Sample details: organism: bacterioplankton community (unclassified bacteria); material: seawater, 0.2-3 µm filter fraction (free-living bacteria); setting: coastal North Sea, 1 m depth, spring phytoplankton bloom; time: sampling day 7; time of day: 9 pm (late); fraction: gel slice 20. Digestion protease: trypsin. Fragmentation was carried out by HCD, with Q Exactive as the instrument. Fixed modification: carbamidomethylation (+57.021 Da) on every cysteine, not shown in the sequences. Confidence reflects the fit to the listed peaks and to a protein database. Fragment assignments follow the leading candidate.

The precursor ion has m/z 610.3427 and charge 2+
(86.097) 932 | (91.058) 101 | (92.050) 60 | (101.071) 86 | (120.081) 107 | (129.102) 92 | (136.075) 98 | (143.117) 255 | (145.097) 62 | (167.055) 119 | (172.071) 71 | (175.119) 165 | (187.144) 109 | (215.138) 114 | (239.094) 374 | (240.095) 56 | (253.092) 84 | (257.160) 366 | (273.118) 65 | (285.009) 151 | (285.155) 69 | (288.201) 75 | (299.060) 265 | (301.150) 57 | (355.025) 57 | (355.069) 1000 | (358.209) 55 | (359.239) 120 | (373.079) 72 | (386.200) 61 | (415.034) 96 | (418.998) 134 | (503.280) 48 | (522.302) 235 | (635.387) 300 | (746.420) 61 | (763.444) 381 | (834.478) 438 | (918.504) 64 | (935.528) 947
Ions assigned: {"175.119": "y1", "288.201": "y2", "359.239": "y3", "522.302": "y4", "635.387": "y5", "763.444": "y6", "834.478": "y7", "935.528": "y8", "172.071": "b3", "285.155": "b4", "386.200": "b5", "746.420": "y6-NH3", "918.504": "y8-NH3", "257.160": "a4", "358.209": "a5", "187.144": "IT-CO internal", "215.138": "IT internal", "301.150": "TAQ internal", "86.097": "imm(L/I)", "101.071": "imm(Q)", "136.075": "imm(Y)"}
Call: GGGITAQIYAIR, probability 0.99
Elemental formula: C54H90N16O16; Mass error: -1.0 ppm; Backbone bonds with an ion: 9 of 11; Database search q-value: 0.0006; Measured neutral mass: 1218.671 Da